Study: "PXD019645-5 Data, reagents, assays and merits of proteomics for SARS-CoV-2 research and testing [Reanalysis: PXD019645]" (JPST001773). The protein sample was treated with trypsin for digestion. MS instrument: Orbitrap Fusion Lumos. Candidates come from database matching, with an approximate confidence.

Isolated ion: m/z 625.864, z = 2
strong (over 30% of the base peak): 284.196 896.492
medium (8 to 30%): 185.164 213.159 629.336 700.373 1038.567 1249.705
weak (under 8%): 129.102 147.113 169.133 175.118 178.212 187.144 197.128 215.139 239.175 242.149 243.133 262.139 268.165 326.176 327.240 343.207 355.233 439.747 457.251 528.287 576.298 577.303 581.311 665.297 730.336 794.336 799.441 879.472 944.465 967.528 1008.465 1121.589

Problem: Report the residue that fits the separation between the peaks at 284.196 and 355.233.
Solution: The peaks are 71.037 apart, matching alanine (A) with residue mass 71.037.

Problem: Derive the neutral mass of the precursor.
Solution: By the relation M = (m/z − 1.00728) × 2, M is 1249.713 Da.

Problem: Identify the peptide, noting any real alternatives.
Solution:
* LVAAPVATANPAR | 99%

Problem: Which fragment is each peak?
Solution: 169.133 (int PV-CO), 175.118 (y1), 185.164 (a2), 197.128 (int PV), 213.159 (b2), 242.149 (int VAA), 268.165 (int APV), 284.196 (b3), 327.240 (a4), 343.207 (y3), 355.233 (b4), 439.747 (y9-H2O++), 457.251 (y4), 528.287 (y5), 629.336 (y6), 700.373 (y7), 799.441 (y8), 879.472 (y9-NH3), 896.492 (y9), 967.528 (y10), 1038.567 (y11)

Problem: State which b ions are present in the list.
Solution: b2, b3 and b4.

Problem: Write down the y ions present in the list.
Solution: y1, y3, y4, y5, y6, y7, y8, y9, y10 and y11.